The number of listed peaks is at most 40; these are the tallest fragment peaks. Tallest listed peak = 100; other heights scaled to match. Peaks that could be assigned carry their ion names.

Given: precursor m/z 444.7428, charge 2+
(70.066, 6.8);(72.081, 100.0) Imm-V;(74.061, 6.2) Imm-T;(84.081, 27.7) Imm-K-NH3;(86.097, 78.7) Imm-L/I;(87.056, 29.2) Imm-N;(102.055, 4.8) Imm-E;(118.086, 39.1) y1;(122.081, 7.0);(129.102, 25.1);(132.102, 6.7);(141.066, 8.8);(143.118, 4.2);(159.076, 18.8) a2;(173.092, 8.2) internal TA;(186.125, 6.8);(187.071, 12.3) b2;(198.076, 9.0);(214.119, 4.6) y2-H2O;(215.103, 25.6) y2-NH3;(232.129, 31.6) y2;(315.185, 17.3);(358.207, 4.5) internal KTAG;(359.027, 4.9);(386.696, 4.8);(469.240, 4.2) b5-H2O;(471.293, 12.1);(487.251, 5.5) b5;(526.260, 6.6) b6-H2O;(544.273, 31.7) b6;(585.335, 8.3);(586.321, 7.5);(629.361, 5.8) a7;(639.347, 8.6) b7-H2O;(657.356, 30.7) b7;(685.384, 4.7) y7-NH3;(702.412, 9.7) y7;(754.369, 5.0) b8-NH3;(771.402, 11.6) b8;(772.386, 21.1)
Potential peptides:
1. GEKTAGINV: very strong, 99%
Modifications: none
Calculated monoisotopic mass: 887.4712 Da
Explained intensity: 77%
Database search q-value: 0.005
Protein: T-complex protein 1 subunit delta (CCT4, P50991)
Protein positions: 487-495
Organism: Homo sapiens
Precursor neutral mass: 887.471 Da
Order not fixed by the main ion series: G1-E2, K3-A5

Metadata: Sample from Homo sapiens. Experimental condition: strain: HMy2.C1R transfected with HLA-B*40:02; material: B lymphoblastoid cells; extract: HLA class I-bound peptides (W6/32 immunoaffinity, acid elution). The experiment did not involve protease digestion of the sample. Spectra were recorded on Q Exactive using HCD fragmentation.